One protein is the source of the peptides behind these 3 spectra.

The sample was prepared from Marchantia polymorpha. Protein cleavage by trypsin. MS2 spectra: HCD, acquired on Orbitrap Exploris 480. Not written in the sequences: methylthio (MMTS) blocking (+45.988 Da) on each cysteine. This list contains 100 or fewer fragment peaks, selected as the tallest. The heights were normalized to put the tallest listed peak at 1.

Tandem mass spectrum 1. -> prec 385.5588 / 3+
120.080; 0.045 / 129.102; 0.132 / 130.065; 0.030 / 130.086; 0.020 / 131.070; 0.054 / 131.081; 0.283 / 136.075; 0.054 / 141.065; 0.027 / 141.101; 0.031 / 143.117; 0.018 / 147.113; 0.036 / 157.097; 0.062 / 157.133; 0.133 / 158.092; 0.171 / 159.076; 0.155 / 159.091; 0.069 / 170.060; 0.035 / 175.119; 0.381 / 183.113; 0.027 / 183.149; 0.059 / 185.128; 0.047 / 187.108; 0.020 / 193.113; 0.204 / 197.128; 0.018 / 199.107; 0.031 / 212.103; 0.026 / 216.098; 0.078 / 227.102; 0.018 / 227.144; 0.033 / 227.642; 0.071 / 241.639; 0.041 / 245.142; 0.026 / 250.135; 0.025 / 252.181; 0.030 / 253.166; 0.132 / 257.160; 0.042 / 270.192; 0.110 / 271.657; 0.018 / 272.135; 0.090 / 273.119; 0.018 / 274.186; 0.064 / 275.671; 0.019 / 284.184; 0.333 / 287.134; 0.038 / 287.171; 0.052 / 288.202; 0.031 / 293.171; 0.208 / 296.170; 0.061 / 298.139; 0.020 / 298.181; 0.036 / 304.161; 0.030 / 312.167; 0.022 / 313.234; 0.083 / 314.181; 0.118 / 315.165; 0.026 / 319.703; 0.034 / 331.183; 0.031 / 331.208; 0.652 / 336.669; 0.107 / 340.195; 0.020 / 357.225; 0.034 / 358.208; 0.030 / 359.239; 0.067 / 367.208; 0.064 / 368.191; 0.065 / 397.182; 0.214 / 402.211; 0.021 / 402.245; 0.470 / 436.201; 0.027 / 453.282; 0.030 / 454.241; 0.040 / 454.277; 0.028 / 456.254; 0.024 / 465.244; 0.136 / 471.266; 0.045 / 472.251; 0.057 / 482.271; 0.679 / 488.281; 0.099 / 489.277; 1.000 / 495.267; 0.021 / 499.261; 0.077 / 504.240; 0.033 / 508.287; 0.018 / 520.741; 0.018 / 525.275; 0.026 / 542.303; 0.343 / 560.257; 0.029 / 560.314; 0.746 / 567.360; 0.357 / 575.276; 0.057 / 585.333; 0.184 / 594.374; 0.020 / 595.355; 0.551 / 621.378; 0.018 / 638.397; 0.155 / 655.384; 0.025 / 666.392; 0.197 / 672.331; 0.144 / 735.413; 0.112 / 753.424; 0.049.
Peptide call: LRDPLASAGVR - 99%
Explained peaks:
129.102	int GV-28
131.081	int AS-28
141.065	int AS-18
157.097	int GV
157.133	int LA-28
158.092	y1-17
159.076	int AS
175.119	y1
185.128	int LA
193.113	b3^2+
216.098	int SAG
241.639	b4^2+
245.142	y5^2+
252.181	b2-18
253.166	b2-17
257.160	y2-17
270.192	b2
271.657	y6-18^2+
272.135	int RD
274.186	y2
287.134	int ASAG
298.181	b5^2+
314.181	y3-17
315.165	int SAGV
331.208	y3
357.225	a3
367.208	b3-18
368.191	b3-17
402.245	y4
454.277	a4
465.244	b4-17
471.266	y5-18
472.251	y5-17
482.271	b4
489.277	y5
542.303	y6-18
560.314	y6
567.360	a5
595.355	b5
638.397	a6
655.384	y7-18
666.392	b6
735.413	b7-18
753.424	b7

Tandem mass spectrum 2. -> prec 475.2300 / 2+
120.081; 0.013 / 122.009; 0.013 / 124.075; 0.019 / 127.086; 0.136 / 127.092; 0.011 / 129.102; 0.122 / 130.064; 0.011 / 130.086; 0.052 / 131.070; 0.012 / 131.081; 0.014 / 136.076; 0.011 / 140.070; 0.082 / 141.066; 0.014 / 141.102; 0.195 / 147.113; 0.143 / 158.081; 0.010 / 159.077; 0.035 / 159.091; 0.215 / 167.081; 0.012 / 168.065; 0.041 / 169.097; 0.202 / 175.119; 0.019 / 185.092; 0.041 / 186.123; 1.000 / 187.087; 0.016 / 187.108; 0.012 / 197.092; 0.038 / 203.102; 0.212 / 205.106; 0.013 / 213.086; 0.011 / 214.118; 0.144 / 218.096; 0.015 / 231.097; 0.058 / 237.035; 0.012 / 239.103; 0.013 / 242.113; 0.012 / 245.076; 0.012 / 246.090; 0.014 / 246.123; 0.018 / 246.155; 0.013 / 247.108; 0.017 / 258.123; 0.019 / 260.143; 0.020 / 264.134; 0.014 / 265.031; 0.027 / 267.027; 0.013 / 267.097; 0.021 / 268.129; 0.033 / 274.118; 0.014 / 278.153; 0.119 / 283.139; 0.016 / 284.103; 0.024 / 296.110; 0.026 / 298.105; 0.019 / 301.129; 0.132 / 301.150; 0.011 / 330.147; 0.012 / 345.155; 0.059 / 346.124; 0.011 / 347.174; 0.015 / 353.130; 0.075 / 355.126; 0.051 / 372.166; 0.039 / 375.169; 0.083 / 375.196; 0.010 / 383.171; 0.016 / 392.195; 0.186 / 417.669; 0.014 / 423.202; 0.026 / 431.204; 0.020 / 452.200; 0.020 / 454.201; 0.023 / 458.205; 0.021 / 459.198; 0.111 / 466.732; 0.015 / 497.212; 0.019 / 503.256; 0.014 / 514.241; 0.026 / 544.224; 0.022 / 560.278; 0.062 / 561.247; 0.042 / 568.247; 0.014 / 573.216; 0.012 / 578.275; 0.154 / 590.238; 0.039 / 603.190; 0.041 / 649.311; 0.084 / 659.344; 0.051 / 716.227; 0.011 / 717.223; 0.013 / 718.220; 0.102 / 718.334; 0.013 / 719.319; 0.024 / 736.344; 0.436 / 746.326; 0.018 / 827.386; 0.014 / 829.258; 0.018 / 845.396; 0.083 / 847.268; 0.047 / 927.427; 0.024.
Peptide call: NVSAWNMK - 99%
Explained peaks:
129.102	y1-18
130.086	y1-17
131.081	int SA-28
141.066	int SA-18
147.113	y1
159.077	int SA
159.091	imm(W)
169.097	int VS-18
186.123	a2
187.108	int VS
197.092	b2-17
214.118	b2
218.096	int NM-28
246.090	int NM
258.123	int AW
260.143	y2-18
278.153	y2
283.139	b3-18
301.129	int WN
301.150	b3
345.155	int SAW
372.166	int AWN
375.169	y3-17
392.195	y3
459.198	int SAWN
561.247	y4-17
578.275	y4
649.311	y5
718.334	y6-18
719.319	y6-17
736.344	y6
Likely co-fragmented peptide: TEDCVGCK (2+, m/z 473.66): b2 231.097, y2 296.110, b3 346.124, y3 353.130, y4 452.200, y6 716.227

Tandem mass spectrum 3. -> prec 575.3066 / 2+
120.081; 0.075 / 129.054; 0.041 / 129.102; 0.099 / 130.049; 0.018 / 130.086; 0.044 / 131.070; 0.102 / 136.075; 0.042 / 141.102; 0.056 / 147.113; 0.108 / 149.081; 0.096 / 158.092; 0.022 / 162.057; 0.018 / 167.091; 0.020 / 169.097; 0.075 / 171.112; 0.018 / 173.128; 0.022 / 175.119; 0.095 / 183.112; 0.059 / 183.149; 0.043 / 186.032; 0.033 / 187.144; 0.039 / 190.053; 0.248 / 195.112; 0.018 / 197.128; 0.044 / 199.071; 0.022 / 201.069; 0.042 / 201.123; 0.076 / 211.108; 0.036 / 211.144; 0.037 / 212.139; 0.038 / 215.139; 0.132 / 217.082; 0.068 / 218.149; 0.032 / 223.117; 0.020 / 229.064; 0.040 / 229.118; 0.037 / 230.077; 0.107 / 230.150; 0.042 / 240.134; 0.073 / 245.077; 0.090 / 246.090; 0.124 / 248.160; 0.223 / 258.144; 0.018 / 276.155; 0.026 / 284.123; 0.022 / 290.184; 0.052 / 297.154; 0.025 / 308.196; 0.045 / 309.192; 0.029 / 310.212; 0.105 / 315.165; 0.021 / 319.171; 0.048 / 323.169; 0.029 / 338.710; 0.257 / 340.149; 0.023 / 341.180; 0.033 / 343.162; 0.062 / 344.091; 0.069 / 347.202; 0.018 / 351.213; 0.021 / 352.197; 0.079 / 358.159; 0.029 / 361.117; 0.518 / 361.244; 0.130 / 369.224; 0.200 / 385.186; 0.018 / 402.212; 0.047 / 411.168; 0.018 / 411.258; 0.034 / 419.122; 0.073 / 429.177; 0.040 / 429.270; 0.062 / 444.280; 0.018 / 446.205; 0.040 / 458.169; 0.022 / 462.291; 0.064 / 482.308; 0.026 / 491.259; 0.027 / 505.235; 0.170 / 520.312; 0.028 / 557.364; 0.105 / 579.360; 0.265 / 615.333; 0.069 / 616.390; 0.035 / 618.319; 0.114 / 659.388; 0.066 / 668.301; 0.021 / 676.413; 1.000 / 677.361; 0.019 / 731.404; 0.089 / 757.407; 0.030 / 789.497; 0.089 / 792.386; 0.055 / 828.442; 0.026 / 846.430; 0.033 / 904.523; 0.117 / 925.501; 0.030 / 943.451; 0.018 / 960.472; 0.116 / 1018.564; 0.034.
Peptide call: MNDLPPLPPR - 99%
Explained peaks:
158.092	y1-17
175.119	y1
183.149	int LP-28
195.112	int PP
201.123	int DL-28
211.144	int LP
229.064	b2-17
229.118	int DL
230.077	int ND
246.090	b2
290.184	y5^2+
308.196	int LPP
338.710	y6^2+
343.162	int NDL
344.091	b3-17
351.213	y3-18
352.197	y3-17
361.117	b3
369.224	y3
482.308	y4
579.360	y5
659.388	y6-17
668.301	b6
676.413	y6
789.497	y7
904.523	y8
1018.564	y9

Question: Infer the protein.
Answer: Mechanosensitive ion channel MscS domain-containing protein (AXG93_1774s1370, A0A176W1U8).

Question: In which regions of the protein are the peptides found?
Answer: LRDPLASAGVR (323-333), MNDLPPLPPR (698-707), NVSAWNMK (764-771).

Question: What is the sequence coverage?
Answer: The coverage comes to 29 of 1121 residues, or 3%.